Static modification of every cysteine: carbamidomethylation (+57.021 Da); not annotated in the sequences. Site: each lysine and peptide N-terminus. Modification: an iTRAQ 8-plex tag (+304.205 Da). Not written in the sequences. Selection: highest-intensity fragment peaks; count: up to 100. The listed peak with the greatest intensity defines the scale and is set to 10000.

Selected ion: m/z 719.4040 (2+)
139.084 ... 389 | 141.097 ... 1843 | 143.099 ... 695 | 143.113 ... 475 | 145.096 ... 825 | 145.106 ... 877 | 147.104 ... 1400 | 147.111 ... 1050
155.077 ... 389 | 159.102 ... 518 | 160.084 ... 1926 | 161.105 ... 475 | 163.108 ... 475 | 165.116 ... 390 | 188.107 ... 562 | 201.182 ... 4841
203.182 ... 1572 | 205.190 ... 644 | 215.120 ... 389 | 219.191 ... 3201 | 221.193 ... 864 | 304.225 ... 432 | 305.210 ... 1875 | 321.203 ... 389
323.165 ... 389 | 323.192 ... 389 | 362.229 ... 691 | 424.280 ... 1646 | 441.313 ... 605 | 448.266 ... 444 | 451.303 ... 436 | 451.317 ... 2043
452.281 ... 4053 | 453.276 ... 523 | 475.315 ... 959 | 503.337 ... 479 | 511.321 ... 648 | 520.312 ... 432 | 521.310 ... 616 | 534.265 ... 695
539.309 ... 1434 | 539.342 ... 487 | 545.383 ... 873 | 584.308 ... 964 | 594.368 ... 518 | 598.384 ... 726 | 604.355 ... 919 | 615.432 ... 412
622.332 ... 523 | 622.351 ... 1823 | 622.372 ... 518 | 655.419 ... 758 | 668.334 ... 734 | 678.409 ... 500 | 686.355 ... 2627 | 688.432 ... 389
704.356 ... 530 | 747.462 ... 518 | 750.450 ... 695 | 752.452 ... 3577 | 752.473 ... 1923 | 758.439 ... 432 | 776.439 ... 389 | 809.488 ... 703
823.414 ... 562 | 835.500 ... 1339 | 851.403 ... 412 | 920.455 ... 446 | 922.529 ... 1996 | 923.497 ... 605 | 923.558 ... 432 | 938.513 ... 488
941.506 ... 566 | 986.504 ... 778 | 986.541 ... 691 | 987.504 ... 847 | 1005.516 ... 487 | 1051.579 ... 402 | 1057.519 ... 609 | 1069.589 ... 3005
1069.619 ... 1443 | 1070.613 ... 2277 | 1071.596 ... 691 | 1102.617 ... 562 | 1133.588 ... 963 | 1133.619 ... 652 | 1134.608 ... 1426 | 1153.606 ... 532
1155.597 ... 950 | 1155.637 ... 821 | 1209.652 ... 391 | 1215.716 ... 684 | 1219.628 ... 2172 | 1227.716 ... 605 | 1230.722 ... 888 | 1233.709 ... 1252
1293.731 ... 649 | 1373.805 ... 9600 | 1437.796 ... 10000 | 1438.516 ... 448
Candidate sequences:
1. FSM(ox)PGFK, probability 99%
PTMs: oxidation on M3; Elemental formula: C53[13C]14H104N14[15N]2O16S; Monoisotopic mass: 1436.7947 Da; Precursor error: -0.9 ppm; Backbone bonds with an ion: 6 of 6; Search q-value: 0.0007; Protein's organism: Mus musculus; Observed mass: 1436.793 Da; Order not fixed by the main ion series: none
Marked peaks: 1437.796 (precursor) | 452.281 (b1) | 752.452 (y4) | 686.355 (b3) | 451.317 (y1) | 922.529 (y6-CH4SO) | 622.351 (b3-CH4SO) | 424.280 (a1) | 539.309 (b2) | 835.500 (y5-CH4SO) | 987.504 (b6) | 655.419 (y3) | 668.334 (b3-H2O) | 598.384 (y2) | 986.541 (y6) | 511.321 (a2) | 521.310 (b2-H2O) | 923.497 (b6-CH4SO)

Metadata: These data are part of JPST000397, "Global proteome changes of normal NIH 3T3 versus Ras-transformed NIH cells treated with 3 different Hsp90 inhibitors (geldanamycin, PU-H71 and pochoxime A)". Species: Mus musculus. Experimental condition: material: cultured fibroblast cells; time: 24 h treatment; medium: DMEM with 10% fetal bovine serum; mixed in run: normal NIH-3T3 and Ras-transformed NIH-3T3 cells treated with vehicle (DMSO), geldanamycin, PU-H71 or pochoxime A. Digest: trypsin. MS instrument: TripleTOF 5600.